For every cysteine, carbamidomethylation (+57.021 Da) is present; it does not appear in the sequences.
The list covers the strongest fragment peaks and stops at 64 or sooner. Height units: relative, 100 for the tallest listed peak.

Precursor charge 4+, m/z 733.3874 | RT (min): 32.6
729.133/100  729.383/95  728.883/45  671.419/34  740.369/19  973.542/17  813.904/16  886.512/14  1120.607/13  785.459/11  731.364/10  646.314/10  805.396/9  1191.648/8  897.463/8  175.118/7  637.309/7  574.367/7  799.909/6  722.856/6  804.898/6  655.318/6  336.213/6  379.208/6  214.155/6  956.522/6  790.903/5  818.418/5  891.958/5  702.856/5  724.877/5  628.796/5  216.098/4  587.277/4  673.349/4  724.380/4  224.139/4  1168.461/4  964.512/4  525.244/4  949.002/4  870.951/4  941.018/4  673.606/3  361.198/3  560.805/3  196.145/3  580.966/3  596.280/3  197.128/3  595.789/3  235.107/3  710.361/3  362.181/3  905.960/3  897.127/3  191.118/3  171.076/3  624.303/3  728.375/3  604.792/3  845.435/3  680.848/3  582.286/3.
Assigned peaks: [(175.12, "y1"), (574.37, "y5"), (671.42, "y6"), (336.21, "y6++"), (785.46, "y7"), (886.51, "y8"), (973.54, "y9"), (1120.61, "y10"), (560.81, "y10++"), (1191.65, "y11"), (941.02, "y18++"), (897.13, "y25+++"), (379.21, "b3"), (604.79, "b11++"), (655.32, "b12++"), (740.37, "b14++"), (813.90, "b15++"), (905.96, "b17++"), (956.52, "y9-NH3"), (224.14, "b2-H2O"), (361.20, "b3-H2O"), (362.18, "b3-NH3"), (525.24, "b4-NH3"), (595.79, "b11-H2O++"), (596.28, "b11-NH3++"), (646.31, "b12-H2O++"), (702.86, "b13-H2O++"), (731.36, "b14-H2O++"), (804.90, "b15-H2O++"), (805.40, "b15-NH3++"), (214.16, "a2"), (728.88, "precursor-H2O++++"), (729.13, "precursor-NH3++++"), (216.10, "internal-SQ"), (235.11, "internal-FS"), (729.38, "precursor-NH3++++ 13C"), (897.46, "y25+++ 13C")]
Rank 1: QLHYVGHSQGTTIGFIAFSTNPSLAKR, high
Modifications: none | Error: +0.2 ppm | Cleavages seen: 15 of 26 | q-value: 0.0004 | Neutral mass: 2929.520 Da | Stretches of unproven order: Q1-L2, Y4-Q9, G10-T11, I13-G14, S23-K26

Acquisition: Proteolysis was carried out with trypsin. How were the ions fragmented? By HCD.